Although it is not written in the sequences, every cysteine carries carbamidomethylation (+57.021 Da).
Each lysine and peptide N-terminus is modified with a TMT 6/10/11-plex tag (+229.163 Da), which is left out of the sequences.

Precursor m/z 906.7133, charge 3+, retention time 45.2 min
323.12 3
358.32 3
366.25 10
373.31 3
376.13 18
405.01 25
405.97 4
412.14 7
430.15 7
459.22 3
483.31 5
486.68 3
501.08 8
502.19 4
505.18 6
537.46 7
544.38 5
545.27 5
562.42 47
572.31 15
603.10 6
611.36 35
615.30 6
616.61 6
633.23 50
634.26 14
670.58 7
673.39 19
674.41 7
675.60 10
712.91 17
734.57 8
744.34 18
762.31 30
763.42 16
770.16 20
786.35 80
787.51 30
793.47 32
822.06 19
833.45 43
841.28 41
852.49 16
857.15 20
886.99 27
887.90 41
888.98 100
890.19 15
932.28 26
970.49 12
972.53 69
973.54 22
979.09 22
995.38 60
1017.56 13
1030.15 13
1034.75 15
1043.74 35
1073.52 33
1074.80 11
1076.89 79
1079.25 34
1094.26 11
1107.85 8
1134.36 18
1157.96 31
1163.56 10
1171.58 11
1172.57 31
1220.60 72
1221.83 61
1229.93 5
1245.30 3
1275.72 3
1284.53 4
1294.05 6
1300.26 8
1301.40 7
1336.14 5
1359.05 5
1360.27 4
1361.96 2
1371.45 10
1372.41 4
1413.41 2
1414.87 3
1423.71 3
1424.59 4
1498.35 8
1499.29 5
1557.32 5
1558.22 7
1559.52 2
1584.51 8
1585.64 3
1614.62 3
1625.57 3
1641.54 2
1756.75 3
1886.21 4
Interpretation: DNLTLWTS(ph)DTQGDEAEAGEGGEN
How sure: fair
Competing matches: DNLTLWTSDT(ph)QGDEAEAGEGGEN, speculative
Localization is not certain.
Peaks accounted for (best match): {"y4": 376.13, "b2": 459.22, "y5": 505.18, "y6": 562.42, "b3": 572.31, "y7-H2O": 615.30, "y7": 633.23, "y7 isotope": 634.26, "b4": 673.39, "b4 isotope": 674.41, "y8-H2O or b11-H3PO4^2": 744.34, "y8": 762.31, "y8 isotope": 763.42, "b5": 786.35, "b5 isotope": 787.51, "y9": 833.45, "b6": 972.53, "b6 isotope": 973.54, "b15^2": 979.09, "b17-H3PO4^2": 1030.15, "b16-H2O^2": 1034.75, "b16^2": 1043.74, "b7": 1073.52, "b17^2": 1079.25, "b18^2": 1107.85, "y12": 1134.36, "b22-H2O^2": 1284.53, "b11": 1584.51, "b11 isotope": 1585.64, "b12": 1641.54, "b13": 1756.75}

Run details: Source organism: Homo sapiens. Sample details: strain: ALL-5 primary acute lymphoblastic leukemia cells; material: cells (G1 phase, elutriated); health: acute lymphoblastic leukemia; medium: Iscove's Modified Dulbecco's Medium with supplements; extract: phosphopeptide enriched (TiO2 and Fe-NTA). Proteolytic enzyme: trypsin. The mass spectrometer was Orbitrap Fusion Lumos. Fragment m/z values are accurate only to about 0.5.